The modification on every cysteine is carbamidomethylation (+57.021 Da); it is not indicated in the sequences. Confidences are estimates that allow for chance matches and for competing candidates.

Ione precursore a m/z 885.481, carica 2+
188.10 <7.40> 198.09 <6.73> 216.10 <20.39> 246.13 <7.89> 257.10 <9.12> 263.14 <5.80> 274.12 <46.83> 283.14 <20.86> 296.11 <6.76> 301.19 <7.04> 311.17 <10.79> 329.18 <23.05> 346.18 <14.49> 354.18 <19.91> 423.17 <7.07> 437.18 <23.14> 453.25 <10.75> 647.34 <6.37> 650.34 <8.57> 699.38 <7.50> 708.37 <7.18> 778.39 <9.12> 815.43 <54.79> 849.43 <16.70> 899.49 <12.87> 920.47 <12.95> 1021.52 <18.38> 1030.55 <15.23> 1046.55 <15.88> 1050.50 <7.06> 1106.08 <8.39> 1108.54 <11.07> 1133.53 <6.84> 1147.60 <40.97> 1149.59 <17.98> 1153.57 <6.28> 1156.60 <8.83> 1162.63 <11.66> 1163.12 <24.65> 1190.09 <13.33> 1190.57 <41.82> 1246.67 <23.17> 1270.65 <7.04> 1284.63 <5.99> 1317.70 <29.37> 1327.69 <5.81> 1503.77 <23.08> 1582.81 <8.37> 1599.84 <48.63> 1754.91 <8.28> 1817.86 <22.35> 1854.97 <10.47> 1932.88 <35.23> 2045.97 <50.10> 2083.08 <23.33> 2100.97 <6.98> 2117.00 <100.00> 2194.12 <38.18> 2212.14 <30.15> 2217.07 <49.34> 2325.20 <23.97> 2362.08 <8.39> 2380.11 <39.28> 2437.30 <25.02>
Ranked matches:
#1 VAPGQAVTFTVYEFLK, 0.90
PTMs: none; Calculated monoisotopic mass: 1768.9400 Da; Protein: Succinate-fumarate transporter (SMACR_08829, A0A8S8ZHU6); Location: 291-306; Species: Sordaria macrospora; Residues whose order the peaks leave open: V1-A2, P3-Q5, T10-V11, Y12-K16
Fragment annotation: 453.25 is b5, 699.38 is y5, 899.49 is y7, 1046.55 is y8, 1147.60 is y9, 1246.67 is y10, 1317.70 is y11, 1582.81 is y14-NH3, 1599.84 is y14

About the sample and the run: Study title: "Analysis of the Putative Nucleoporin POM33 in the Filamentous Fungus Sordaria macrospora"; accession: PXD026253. The sample derives from Sordaria macrospora. Sample details: material: mycelium; medium: biomalt maize medium (BMM), liquid; time: 3 days growth; extract: anti-TagRFP-T pulldown, in-gel tryptic digest. The peptides result from digestion with trypsin. Acquisition instrument: Q Exactive HF. Charge deconvolution was applied to those fragments whose charge was readable.